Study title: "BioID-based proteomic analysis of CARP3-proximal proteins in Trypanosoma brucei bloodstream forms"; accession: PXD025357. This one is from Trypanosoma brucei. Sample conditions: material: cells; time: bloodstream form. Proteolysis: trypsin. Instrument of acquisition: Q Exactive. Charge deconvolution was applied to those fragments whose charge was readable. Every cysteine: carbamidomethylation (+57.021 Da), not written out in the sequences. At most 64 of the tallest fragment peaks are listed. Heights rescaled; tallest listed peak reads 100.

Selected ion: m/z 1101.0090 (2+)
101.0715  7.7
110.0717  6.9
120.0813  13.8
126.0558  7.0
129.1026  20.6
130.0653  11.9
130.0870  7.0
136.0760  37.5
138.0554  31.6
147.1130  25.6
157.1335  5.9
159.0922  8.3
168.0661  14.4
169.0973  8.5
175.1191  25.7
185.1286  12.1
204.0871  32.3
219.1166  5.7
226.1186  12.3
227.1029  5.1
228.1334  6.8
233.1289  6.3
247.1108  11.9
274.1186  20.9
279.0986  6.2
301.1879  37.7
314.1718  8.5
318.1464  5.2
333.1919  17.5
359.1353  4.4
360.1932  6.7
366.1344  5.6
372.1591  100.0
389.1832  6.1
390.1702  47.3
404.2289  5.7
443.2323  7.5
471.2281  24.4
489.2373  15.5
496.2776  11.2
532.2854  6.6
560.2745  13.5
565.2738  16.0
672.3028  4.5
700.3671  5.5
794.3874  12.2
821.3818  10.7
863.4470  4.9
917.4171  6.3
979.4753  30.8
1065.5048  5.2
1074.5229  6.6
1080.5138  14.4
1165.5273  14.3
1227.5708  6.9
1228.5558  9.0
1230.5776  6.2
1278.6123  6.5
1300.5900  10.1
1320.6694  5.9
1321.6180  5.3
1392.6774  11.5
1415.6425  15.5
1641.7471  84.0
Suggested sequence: ELM[Oxidation]VAPEGMFTGQSMLCGVK, probability 0.90
Formula: C93H153N23O30S4 | Error: -0.1 ppm | Bond coverage: 9 of 19 | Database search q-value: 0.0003 | Observed mass: 2200.003 Da
Identified fragments: 101.0715 (Imm-Q) | 120.0813 (Imm-F) | 129.1026 (y1-H2O) | 130.0870 (y1-NH3) | 147.1130 (y1) | 169.0973 (int(AP)) | 219.1166 (int(M[Oxidation]V-CO)) | 227.1029 (int(PE)) | 247.1108 (int(M[Oxidation]V)) | 318.1464 (int(M[Oxidation]VA)) | 360.1932 (int(LM[Oxidation]V)) | 372.1591 (b3-H2O) | 390.1702 (b3) | 471.2281 (b4-H2O) | 489.2373 (b4) | 496.2776 (b5-CH4SO) | 560.2745 (b5) | 794.3874 (y7) | 821.3818 (y15²⁺) | 979.4753 (y9) | 1080.5138 (y10) | 1227.5708 (y11) | 1415.6425 (y13) | 1641.7471 (y15)